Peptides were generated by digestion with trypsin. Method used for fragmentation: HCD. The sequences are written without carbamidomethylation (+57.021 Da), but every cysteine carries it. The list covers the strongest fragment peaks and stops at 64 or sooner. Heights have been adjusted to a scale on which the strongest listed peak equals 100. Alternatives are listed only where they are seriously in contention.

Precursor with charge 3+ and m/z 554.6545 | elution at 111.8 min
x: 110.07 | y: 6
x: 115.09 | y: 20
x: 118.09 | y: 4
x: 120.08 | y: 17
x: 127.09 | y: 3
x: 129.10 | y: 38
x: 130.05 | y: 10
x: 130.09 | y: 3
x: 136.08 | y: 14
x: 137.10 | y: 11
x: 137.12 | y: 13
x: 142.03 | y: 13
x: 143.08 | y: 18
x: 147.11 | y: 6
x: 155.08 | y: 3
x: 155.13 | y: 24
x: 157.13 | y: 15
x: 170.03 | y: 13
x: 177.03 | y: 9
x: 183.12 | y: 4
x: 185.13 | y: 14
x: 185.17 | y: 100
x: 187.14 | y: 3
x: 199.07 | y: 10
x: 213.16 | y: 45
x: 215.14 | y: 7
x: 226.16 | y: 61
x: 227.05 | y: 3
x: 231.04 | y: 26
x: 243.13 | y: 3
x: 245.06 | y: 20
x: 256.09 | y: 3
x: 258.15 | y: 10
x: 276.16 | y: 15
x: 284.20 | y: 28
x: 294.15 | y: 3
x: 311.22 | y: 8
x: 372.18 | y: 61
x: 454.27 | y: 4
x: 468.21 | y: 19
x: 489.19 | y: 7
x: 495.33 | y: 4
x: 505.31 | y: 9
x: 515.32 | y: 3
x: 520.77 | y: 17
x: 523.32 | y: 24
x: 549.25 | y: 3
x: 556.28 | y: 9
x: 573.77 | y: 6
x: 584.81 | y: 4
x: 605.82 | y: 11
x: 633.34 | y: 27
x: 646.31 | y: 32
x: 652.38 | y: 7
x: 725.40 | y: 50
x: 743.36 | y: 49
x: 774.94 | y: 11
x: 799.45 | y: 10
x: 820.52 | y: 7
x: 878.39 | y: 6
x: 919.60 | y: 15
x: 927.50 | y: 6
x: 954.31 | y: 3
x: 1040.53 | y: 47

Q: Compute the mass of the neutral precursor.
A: M = (m/z − 1.00728) × 3 = 1660.942 Da.

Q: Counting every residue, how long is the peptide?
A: Peptide length = 16 residues.

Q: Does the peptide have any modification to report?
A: No, nothing to report.

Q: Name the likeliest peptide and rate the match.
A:
  LVAIPKPTVPPSADEK (near certain)

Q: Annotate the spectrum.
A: 129.10: y(1)-H2O; 130.09: y(1)-NH3; 147.11: y(1); 157.13: internal-AI-CO; 185.13: internal-AI; 185.17: a(2); 213.16: b(2); 226.16: internal-PK; 258.15: y(2)-H2O; 276.16: y(2); 284.20: b(3); 372.18: y(7)^2; 468.21: internal-PPSAD; 520.77: y(10)^2; 523.32: internal-PKPTV; 549.25: y(5); 584.81: y(11)^2; 633.34: y(12)^2; 646.31: y(6); 725.40: y(14)^2; 743.36: y(7); 774.94: y(15)^2; 820.52: b(8); 919.60: b(9); 1040.53: y(10)

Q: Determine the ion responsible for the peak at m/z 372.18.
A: At m/z 372.18: y(7)^2, corresponding to the last 7 residues (PPSADEK), charge 2+.

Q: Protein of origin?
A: AF4/FMR2 family member 4 (AFF4, Q9UHB7), residues 74 to 89.